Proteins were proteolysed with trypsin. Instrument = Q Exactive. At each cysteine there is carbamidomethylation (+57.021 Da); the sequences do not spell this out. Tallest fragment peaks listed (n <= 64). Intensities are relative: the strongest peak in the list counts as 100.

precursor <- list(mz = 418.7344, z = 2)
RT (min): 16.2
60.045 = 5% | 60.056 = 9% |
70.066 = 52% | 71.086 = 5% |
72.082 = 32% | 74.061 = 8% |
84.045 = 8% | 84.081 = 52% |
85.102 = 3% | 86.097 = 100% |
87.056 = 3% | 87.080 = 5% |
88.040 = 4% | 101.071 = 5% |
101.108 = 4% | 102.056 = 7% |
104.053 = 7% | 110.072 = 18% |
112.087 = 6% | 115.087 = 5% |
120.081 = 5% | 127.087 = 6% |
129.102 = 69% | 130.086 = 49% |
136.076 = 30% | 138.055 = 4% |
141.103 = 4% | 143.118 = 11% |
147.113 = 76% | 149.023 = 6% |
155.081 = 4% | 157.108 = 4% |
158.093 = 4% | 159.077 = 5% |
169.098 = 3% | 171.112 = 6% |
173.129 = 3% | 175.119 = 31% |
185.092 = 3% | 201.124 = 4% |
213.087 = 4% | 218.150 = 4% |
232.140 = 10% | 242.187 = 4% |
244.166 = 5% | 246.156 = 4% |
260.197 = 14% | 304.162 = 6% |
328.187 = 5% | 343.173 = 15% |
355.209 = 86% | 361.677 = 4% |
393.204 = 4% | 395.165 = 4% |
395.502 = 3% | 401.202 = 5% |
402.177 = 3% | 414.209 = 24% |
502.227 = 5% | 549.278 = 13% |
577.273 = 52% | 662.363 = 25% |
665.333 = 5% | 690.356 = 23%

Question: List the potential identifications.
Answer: RADAYLK
Match probability: 0.90

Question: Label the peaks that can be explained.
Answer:
| m/z | ion |
|---|---|
| 84.081 | immonium K-NH3 |
| 86.097 | immonium L/I |
| 88.040 | immonium D |
| 101.108 | immonium K |
| 112.087 | immonium R-NH3 |
| 129.102 | y1-H2O |
| 130.086 | y1-NH3 |
| 136.076 | immonium Y |
| 147.113 | y1 |
| 242.187 | y2-H2O |
| 260.197 | y2 |
| 343.173 | b3 |
| 414.209 | b4 |
| 549.278 | a5 |
| 577.273 | b5 |
| 662.363 | a6 |
| 690.356 | b6 |

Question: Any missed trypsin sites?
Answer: Missed after R1; count 1.

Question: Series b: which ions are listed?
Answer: b3, b4, b5 and b6.

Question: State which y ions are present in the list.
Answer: y1 and y2.